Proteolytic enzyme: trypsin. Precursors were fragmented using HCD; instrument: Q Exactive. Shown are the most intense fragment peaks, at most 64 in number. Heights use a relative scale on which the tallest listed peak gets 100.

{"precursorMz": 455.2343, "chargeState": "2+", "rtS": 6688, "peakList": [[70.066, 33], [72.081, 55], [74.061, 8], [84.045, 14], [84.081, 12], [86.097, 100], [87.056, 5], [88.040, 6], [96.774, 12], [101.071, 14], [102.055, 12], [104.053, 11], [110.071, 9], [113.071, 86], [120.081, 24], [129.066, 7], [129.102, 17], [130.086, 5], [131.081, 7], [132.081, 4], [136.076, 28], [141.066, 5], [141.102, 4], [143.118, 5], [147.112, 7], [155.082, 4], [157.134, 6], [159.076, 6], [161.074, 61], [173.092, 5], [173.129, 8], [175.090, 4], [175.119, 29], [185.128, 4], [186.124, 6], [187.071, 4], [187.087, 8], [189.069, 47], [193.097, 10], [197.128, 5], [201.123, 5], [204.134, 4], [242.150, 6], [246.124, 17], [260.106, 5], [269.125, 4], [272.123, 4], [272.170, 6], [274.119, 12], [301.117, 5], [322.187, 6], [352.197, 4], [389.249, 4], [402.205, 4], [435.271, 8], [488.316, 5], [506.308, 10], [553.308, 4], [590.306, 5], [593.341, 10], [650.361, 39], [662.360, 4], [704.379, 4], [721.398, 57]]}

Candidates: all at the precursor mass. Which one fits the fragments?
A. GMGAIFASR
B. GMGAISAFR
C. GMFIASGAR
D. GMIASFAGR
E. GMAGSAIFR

GMAGSAIFR, choice E. Tally of matched b and y ions: 4 for A, 5 for B, 3 for C, 3 for D and 9 for E.

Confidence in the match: 99%
Assigned peaks: {"immonium L/I": 86.10, "AG-CO internal": 101.07, "immonium M": 104.05, "immonium F": 120.08, "AG internal": 129.07, "SA-CO internal": 131.08, "SA-H2O internal": 141.07, "AI-CO internal": 157.13, "SA internal": 159.08, "a2": 161.07, "y1": 175.12, "AI internal": 185.13, "b2": 189.07, "b3": 260.11, "y2": 322.19, "y7-H2O++": 352.20, "y3": 435.27, "y4": 506.31, "y5": 593.34, "y6": 650.36, "y7": 721.40}